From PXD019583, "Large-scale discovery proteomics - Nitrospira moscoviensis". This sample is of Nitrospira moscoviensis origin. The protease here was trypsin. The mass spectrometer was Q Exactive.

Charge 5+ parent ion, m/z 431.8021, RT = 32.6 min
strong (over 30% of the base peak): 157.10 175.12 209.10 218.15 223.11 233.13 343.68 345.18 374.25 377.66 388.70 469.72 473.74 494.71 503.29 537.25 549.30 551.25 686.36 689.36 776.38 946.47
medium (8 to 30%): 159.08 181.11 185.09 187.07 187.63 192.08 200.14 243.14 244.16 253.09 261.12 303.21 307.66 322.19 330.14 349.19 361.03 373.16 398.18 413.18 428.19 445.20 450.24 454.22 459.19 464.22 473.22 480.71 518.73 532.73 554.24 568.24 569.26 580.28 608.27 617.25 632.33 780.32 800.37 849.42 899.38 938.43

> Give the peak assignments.
175.12 [y1+]; 303.21 [y2+]; 374.25 [y3+]; 187.63 [y3++]; 503.29 [y4+]; 632.33 [y5+]; 689.36 [y6+]; 345.18 [y6++]; 776.38 [y7+]; 388.70 [y7++]; 454.22 [y8++]; 322.19 [b3+]; 938.43 [b8+]; 469.72 [b8++]; 551.25 [b9++]; 243.14 [y4-H2O++]; 307.66 [y5-H2O++]; 800.37 [y13-H2O++]

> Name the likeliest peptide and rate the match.
IAHDTERDYFMSGEEAKR
Probability: 99%

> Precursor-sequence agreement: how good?
The theoretical m/z is 431.8033, which gives an error of -2.7 ppm.

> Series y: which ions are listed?
y1, y2, y3, y4, y5, y6, y7 and y8.

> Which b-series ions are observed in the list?
b3, b8 and b9.